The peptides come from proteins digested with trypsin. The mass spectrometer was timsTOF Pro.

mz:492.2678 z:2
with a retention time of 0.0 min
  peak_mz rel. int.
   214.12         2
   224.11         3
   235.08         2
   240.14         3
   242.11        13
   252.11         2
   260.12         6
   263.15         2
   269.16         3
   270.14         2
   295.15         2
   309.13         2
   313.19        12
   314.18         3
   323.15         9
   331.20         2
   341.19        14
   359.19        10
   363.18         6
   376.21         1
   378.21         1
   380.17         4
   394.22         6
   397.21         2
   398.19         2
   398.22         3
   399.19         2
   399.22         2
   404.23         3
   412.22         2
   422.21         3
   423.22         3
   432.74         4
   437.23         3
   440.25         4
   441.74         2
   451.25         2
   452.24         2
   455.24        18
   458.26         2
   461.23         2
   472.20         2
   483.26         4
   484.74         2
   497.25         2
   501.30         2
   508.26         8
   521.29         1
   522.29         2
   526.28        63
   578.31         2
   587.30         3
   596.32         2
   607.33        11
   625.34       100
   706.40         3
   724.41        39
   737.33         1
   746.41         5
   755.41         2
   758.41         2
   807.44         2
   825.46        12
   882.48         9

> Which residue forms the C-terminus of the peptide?
K = lysine.

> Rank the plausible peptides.
* TGTVVAGGHGK (99%)

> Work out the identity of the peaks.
{"242.11": "b3-H2O", "252.11": "int. GGH", "260.12": "b3", "309.13": "int. GGHG", "323.15": "int. AGGH", "331.20": "a4", "359.19": "b4", "398.22": "y4", "404.23": "y9-H2O²⁺", "432.74": "y10-H2O²⁺", "440.25": "b5-H2O", "441.74": "y10²⁺", "455.24": "y5", "458.26": "b5", "483.26": "prec-H2O²⁺", "526.28": "y6", "625.34": "y7", "724.41": "y8", "807.44": "y9-H2O", "825.46": "y9", "882.48": "y10"}

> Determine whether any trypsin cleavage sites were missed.
No, none.

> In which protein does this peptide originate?
Uncharacterized protein (QVE165_LOCUS16248, A0A814IMX6, Adineta steineri), residues 333 to 343 (shared; other genes: 3).

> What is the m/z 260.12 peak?
mz=260.12; ion=b3; description=the first 3 residues (TGT), charge 1+

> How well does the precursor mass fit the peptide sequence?
A theoretical m/z of 492.2671 puts the error at +1.5 ppm.